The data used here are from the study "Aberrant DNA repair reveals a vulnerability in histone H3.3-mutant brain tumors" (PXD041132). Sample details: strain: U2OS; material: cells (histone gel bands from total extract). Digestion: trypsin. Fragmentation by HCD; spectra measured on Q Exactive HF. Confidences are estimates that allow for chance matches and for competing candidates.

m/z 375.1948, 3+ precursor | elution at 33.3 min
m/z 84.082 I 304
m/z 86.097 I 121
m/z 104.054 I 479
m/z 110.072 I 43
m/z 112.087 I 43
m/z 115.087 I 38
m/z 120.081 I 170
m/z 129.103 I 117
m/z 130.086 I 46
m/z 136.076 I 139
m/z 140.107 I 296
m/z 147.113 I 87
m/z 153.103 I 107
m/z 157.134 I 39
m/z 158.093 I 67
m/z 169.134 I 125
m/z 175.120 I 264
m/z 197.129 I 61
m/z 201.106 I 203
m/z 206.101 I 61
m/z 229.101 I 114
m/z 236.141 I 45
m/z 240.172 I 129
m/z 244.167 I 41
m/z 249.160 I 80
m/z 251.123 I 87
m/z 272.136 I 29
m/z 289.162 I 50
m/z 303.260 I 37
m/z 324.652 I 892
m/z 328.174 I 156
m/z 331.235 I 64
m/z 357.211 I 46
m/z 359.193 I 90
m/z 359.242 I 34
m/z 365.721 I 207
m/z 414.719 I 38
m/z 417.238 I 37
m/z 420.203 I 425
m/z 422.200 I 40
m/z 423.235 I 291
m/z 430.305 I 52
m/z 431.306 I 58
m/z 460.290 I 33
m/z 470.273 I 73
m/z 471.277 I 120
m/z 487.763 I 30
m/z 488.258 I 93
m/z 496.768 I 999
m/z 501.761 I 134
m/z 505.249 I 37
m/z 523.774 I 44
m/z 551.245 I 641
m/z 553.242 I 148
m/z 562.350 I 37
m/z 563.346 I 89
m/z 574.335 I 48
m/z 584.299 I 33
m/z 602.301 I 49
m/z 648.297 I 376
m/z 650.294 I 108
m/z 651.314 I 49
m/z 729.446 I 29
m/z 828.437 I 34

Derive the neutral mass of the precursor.
Neutral mass: 1122.563 Da; formula: (m/z − 1.00728) × 3.

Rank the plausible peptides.
MFDRNTK(prop)R (90%)

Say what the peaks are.
y1+ 175.120, y2+ 359.242, y3+ 460.290, y4+ 574.335, y5++ 365.721, y6++ 423.235, y7++ 496.768, y1-NH3+ 158.093, y5-NH3++ 357.211, y6-NH3+ 828.437, y6-NH3++ 414.719, y7-H2O++ 487.763, y7-NH3++ 488.258, a2+ 251.123, Imm-M 104.054, Imm-R-NH3 112.087, Imm-F 120.081

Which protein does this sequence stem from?
Serine/threonine-protein phosphatase 2A 55 kDa regulatory subunit B gamma isoform (PPP2R2C, Q9Y2T4), residues 364 to 371 (other genes whose proteins hold it: 2).

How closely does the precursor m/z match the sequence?
The error is +1.9 ppm, given a calculated m/z of 375.1941.

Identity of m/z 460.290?
m/z 460.290 = y3+; the last 3 residues (TKR), charge 1+.

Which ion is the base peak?
The signal at m/z 496.768 corresponds to y7++, namely the last 7 residues (FDRNTKR), charge 2+.